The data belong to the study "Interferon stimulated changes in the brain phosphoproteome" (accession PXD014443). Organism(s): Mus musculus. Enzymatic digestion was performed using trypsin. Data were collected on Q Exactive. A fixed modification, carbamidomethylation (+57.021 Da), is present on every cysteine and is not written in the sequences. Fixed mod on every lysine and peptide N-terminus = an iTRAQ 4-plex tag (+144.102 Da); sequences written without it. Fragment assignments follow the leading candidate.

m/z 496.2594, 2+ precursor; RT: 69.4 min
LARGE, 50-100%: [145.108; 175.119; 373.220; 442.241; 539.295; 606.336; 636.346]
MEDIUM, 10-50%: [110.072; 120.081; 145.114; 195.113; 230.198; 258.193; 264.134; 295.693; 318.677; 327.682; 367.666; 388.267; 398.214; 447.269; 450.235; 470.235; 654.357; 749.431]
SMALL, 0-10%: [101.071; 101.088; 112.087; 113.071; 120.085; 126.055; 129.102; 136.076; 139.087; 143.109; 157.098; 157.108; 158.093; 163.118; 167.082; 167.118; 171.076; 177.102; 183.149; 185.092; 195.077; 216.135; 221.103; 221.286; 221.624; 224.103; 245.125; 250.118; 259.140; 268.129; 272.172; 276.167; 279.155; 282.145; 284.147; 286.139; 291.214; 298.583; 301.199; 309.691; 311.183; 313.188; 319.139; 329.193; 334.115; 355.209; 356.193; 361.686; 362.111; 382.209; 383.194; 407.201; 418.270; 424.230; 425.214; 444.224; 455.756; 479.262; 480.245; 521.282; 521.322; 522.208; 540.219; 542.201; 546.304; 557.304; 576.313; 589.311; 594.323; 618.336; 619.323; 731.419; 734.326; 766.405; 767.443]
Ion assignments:
  112.087 imm R-NH3
  145.108 whole tag
  157.108 y1-H2O
  158.093 y1-NH3
  167.118 int. PP-CO
  175.119 y1
  195.113 int. PP
  221.624 y4-H3PO4++
  230.198 a1
  258.193 b1
  259.140 y2-NH3
  276.167 y2
  318.677 y6-H3PO4++
  319.139 y5++
  355.209 y3-H2O
  356.193 y3-NH3
  362.111 int. PPS[Phospho]
  367.666 y6++
  373.220 y3
  442.241 y4-H3PO4
  447.269 p-H3PO4++
  521.322 b4-H3PO4
  522.208 y4-H2O
  539.295 y5-H3PO4
  540.219 y4
  636.346 y6-H3PO4
  734.326 y6
Call: LPPS[Phospho]PTR
Confidence: high
Modified residues: phosphorylation on S4 | Formula: C38[13C]3H71N11[15N]O14P | Calculated monoisotopic mass: 990.5021 Da | Precursor mass error: +2.1 ppm | Cleavages seen: 6 of 6 | Order not shown by the fragments: none